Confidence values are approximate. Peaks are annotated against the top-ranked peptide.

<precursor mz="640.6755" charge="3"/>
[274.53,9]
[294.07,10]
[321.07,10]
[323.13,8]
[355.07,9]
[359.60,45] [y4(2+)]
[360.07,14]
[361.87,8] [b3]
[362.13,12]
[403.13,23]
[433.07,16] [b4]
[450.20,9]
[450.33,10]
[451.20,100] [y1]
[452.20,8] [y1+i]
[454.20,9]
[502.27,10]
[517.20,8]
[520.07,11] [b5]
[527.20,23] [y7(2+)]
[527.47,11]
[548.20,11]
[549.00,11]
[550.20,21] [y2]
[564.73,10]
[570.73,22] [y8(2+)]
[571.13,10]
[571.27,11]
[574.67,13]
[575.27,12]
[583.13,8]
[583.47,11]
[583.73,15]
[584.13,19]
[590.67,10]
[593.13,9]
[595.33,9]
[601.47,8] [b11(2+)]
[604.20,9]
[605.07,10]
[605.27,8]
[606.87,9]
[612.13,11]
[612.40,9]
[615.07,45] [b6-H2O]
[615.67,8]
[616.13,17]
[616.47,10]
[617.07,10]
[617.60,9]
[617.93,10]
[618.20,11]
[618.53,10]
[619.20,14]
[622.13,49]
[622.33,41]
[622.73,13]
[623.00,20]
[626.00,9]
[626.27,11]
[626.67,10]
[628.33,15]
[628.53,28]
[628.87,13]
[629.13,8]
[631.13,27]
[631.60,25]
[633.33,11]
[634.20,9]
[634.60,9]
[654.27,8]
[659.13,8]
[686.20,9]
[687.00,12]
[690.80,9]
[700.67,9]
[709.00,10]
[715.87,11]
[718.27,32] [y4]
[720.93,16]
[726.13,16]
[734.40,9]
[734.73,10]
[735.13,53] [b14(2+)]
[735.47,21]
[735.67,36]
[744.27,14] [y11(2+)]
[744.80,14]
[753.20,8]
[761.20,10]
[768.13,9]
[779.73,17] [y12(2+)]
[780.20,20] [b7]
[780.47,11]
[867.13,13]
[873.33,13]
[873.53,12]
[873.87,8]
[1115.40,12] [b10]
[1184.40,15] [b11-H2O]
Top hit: (+42.01)-TSMASLFSFTSPAVK(+304.21) [secure]
Modifications: acetylation on the N-terminus and a TMTpro tag on K15; Monoisotopic mass: 1919.0035 Da; Precursor mass error: +0.6 ppm; Intensity explained: 31%; Species: Homo sapiens; Stretches of unproven order: T1-M3, L6-F7, F9-T10, P12-A13

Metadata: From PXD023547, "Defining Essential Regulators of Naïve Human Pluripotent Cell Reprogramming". The sample was taken from Homo sapiens. Conditions of this sample: material: pluripotent stem cell chromatin; extract: anti-PCGF3+5 chromatin immunoprecipitation (RIME). The peptides result from digestion with trypsin. Instrument: Orbitrap Fusion Lumos, CID. Fragment tolerance: 0.5 m/z.